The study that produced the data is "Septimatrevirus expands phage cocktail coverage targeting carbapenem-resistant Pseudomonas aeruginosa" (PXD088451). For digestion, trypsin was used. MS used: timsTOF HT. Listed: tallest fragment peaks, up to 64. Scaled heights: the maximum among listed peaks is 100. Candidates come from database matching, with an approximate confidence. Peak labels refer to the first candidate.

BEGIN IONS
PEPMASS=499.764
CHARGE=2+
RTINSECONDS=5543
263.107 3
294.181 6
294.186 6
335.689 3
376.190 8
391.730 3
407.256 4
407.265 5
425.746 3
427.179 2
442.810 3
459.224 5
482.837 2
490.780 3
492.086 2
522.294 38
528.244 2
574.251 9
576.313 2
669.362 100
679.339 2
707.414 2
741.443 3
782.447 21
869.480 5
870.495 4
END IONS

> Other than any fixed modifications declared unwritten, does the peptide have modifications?
No, nothing to report.

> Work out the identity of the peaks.
* 294.181 = y2 +FK
* 407.265 = y3 +L
* 522.294 = y4 +D
* 669.362 = y5 +F
* 782.447 = y6 +I
* 391.730 = y6^2
* 869.480 = y7 +S
* 459.224 = b4-H2O
* 574.251 = b5-H2O
* 376.190 = internal IFD

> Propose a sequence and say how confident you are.
ESIFDLFK (99%)

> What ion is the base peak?
The ion y5 gives the peak at m/z 669.362; it corresponds to the last 5 residues (FDLFK), charge 1+.